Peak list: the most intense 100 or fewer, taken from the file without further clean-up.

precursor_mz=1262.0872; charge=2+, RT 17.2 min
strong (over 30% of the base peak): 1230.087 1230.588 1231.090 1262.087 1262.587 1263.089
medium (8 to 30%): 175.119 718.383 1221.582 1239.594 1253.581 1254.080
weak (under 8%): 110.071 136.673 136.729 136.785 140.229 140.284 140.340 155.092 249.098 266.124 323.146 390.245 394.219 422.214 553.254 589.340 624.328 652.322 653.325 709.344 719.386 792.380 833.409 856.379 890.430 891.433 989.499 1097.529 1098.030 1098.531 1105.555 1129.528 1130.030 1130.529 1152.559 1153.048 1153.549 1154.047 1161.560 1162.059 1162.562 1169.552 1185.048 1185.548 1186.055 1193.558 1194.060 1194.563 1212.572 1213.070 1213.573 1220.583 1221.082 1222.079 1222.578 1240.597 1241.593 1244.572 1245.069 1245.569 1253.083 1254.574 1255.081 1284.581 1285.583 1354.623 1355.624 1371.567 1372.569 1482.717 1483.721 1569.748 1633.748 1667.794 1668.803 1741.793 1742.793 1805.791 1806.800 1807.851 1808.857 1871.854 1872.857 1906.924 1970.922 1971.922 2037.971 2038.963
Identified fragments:
175.119 → y1 +R
390.245 → y3 +SK
589.340 → y5 +AQ
718.383 → y6 +E
833.409 → y7 +D
890.430 → y8 +G
989.499 → y9 +V
1152.559 → y10 +Y
1239.594 → y11 +S
1354.623 → y12 +D
1482.717 → y13 +K
1667.794 → y15 +GQ
1871.854 → y17 +GM[Oxidation]
1970.922 → y18 +V
1129.528 → y21++ +GVM
1193.558 → y22++ +Q
266.124 → b2 +HQ
323.146 → b3 +G
422.214 → b4 +V
553.254 → b5 +M
652.322 → b6 +V
709.344 → b7 +G
856.379 → b8 +M[Oxidation]
1169.552 → b11 +GQK
1284.581 → b12 +D
1633.748 → b15 +SYV
1805.791 → b17 +GD
1221.582 → y11-H2O
1807.851 → y17-CH4SO
1906.924 → y18-CH4SO
2037.971 → y19-CH4SO
1097.529 → y21-CH4SO++
1161.560 → y22-CH4SO++
1185.048 → y22-NH3++
249.098 → b2-NH3
792.380 → b8-CH4SO
1105.555 → b11-CH4SO
1220.583 → b12-CH4SO
1569.748 → b15-CH4SO
1741.793 → b17-CH4SO
394.219 → a4
624.328 → a6
1230.087 → precursor-CH4SO++
1253.083 → precursor-H2O++
1253.581 → precursor-NH3++
1262.087 → precursor++
110.071 → imm(H)
653.325 → b6 isotope
719.386 → y6 isotope
891.433 → y8 isotope
1098.030 → y21-CH4SO++ isotope
1098.531 → y21-CH4SO++ 2nd isotope
1130.030 → y21++ isotope
1130.529 → y21++ 2nd isotope
1162.059 → y22-CH4SO++ isotope
1162.562 → y22-CH4SO++ 2nd isotope
1185.548 → y22-NH3++ isotope
1186.055 → y22-NH3++ 2nd isotope
1194.060 → y22++ isotope
1194.563 → y22++ 2nd isotope
1222.578 → y11-H2O isotope
1230.588 → precursor-CH4SO++ isotope
1231.090 → precursor-CH4SO++ 2nd isotope
1240.597 → y11 isotope
1241.593 → y11 2nd isotope
1254.080 → precursor-NH3++ isotope
1254.574 → precursor-NH3++ 2nd isotope
1255.081 → precursor-NH3++ 3rd isotope
1262.587 → precursor++ isotope
1263.089 → precursor++ 2nd isotope
1285.583 → b12 isotope
1355.624 → y12 isotope
1483.721 → y13 isotope
1668.803 → y15 isotope
1742.793 → b17-CH4SO isotope
1806.800 → b17 isotope
1808.857 → y17-CH4SO isotope
1872.857 → y17 isotope
1971.922 → y18 isotope
2038.963 → y19-CH4SO isotope
Putative peptide: HQGVMVGM[Oxidation]GQKDSYVGDEAQSKR 0.99
Mods: oxidation on M8; Mass error: -1.7 ppm; Matched intensity: 91%; Backbone bonds with an ion: 19 of 22; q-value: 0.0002; Precursor neutral mass: 2522.160 Da; Order taken from the database: G9-Q10, A19-Q20, S21-K22

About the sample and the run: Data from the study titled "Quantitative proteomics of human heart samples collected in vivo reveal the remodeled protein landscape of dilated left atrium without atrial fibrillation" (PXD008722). Organism of origin: Homo sapiens. The sample: material: right atrium biopsy; clinical group: mitral valve regurgitation; fraction: 11. Protein cleavage by trypsin. Fragmentation by HCD; spectra measured on Q Exactive.